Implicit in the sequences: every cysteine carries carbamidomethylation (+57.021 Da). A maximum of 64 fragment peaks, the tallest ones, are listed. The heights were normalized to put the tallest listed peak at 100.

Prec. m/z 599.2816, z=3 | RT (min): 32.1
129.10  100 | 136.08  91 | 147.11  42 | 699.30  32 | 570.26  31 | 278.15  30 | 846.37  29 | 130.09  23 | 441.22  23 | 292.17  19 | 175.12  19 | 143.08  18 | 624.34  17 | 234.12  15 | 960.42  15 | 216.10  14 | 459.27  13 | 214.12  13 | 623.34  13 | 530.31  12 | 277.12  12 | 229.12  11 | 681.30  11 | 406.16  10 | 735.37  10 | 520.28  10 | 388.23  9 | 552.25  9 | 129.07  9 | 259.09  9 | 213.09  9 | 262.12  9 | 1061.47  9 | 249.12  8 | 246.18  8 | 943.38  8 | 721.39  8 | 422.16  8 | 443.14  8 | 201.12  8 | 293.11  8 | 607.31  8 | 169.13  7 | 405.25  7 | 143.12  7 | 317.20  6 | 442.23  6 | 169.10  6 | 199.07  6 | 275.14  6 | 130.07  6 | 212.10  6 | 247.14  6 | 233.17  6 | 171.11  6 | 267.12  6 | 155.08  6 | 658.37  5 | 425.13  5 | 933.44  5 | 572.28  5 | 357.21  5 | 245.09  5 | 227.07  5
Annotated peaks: y1 +K (147.11); y2 +M (278.15); y3 +Y (441.22); y4 +E (570.26); y5 +E (699.30); y6 +F (846.37); y7 +N (960.42); y8 +T (1061.47); b2 +YK (292.17); b3 +L (405.25); b4 +D (520.28); b5 +S (607.31); b6 +Q (735.37); y1-18 (129.10); y1-17 (130.09); y4-18 (552.25); y4-17(2+) (277.12); y5-18 (681.30); y7-17 (943.38); b2-17 (275.14); b8-17 (933.44); int(LD-28) (201.12); int(SQ) (216.10); int(LD) (229.12); int(NF-28) (234.12); int(EE) (259.09); int(NF) (262.12); int(EY) (293.11); int(KLD) (357.21); int(FEE) (406.16); int(EEY) (422.16); Imm-Y (136.08)
Possible sequences:
* YKLDSQTNFEEYMK, 0.99
Calculated monoisotopic mass: 1794.8135 Da; Share of listed intensity explained: 70%; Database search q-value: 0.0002; Neutral mass: 1794.823 Da; Stretches of unproven order: Y1-K2

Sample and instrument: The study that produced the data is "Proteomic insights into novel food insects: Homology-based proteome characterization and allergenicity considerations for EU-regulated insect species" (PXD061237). Protease used: trypsin. Instrument | Q Exactive HF.